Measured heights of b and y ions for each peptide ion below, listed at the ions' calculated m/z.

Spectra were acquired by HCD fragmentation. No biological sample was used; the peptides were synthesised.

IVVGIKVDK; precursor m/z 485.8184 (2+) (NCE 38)
147.11: 25 y(1)
213.16: 100 b(2)
262.14: 40 y(2)
301.70: 2 y(5)^2+
312.23: 2 b(3)
330.21: 11 y(6)^2+
361.21: 56 y(3)
369.25: 16 b(4)
379.74: 21 y(7)^2+
429.28: 4 y(8)^2+
489.30: 60 y(4)
602.39: 14 y(5)
659.41: 85 y(6)
758.48: 86 y(7)
857.55: 16 y(8)

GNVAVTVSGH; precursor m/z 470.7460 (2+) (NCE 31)
172.07: 100 b(2)
271.14: 51 b(3)
342.18: 19 b(4)
441.25: 5 b(5)
500.25: 56 y(5)
599.31: 50 y(6)
670.35: 63 y(7)
769.42: 5 y(8)

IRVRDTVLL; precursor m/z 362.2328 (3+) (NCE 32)
132.10: 35 y(1)
245.19: 4 y(2)
263.18: 3 b(4)^2+
270.19: 2 b(2)
320.70: 100 b(5)^2+
371.22: 66 b(6)^2+
420.76: 32 b(7)^2+
477.30: 11 b(8)^2+
525.36: 1 b(4)
741.44: 5 b(6)
840.51: 6 b(7)

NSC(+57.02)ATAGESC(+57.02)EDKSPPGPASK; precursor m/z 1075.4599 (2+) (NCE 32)
202.08: 9 b(2)
362.11: 11 b(3)
402.23: 9 y(4)
433.15: 11 b(4)
459.26: 7 y(5)
556.31: 17 y(6)
653.36: 100 y(7)
740.39: 18 y(8)
773.35: 8 y(15)^2+
868.49: 7 y(9)
983.52: 11 y(10)
1112.56: 6 y(11)
1282.43: 7 b(12)
1359.62: 12 y(13)
1488.66: 9 y(14)
1497.56: 13 b(14)
1545.68: 27 y(15)
1616.72: 11 y(16)
1717.77: 7 y(17)

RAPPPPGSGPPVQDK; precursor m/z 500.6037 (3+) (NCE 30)
147.11: 6 y(1)
163.10: 26 b(3)^2+
211.63: 66 b(4)^2+
228.15: 69 b(2)
260.16: 33 b(5)^2+
262.14: 4 y(2)
308.68: 4 b(6)^2+
325.20: 100 b(3)
337.19: 7 b(7)^2+
342.19: 30 y(6)^2+
390.20: 6 y(3)
422.25: 19 b(4)
489.27: 3 y(4)
491.25: 7 y(10)^2+
519.30: 4 b(5)
539.78: 8 y(11)^2+
586.32: 25 y(5)
673.38: 12 b(7)
683.37: 39 y(6)
740.39: 18 y(7)
760.41: 6 b(8)
817.43: 13 b(9)
827.43: 14 y(8)
884.45: 32 y(9)
981.50: 66 y(10)
1078.55: 4 y(11)

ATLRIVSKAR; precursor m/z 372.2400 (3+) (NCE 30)
173.09: 7 b(2)
175.12: 13 y(1)
221.64: 4 b(4)^2+
231.15: 5 y(4)^2+
246.16: 12 y(2)
280.68: 2 y(5)^2+
337.22: 6 y(6)^2+
371.23: 3 b(7)^2+
374.25: 8 y(3)
415.27: 9 y(7)^2+
442.28: 18 b(4)
461.28: 46 y(4)
471.81: 90 y(8)^2+
522.34: 100 y(9)^2+
555.36: 14 b(5)
560.35: 10 y(5)
654.43: 3 b(6)
673.44: 8 y(6)
741.46: 2 b(7)
869.56: 2 b(8)

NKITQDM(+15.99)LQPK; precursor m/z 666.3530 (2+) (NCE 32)
147.11: 11 y(1)
243.15: 71 b(2)
244.17: 89 y(2)
316.68: 3 y(5)^2+
356.23: 69 b(3)
372.22: 7 y(3)
457.28: 5 b(4)
485.31: 4 y(4)
585.34: 4 b(5)
609.33: 11 y(10)^2+
632.34: 11 y(5)
700.36: 5 b(6)
747.37: 12 y(6)
847.40: 4 b(7)
875.43: 17 y(7)
960.48: 7 b(8)
976.48: 100 y(8)
1088.54: 27 b(9)
1089.56: 75 y(9)

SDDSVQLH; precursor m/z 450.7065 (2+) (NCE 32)
156.08: 100 y(1)
203.07: 76 b(2)
269.16: 53 y(2)
318.09: 20 b(3)
397.22: 22 y(3)
496.29: 20 y(4)
583.32: 21 y(5)
698.35: 32 y(6)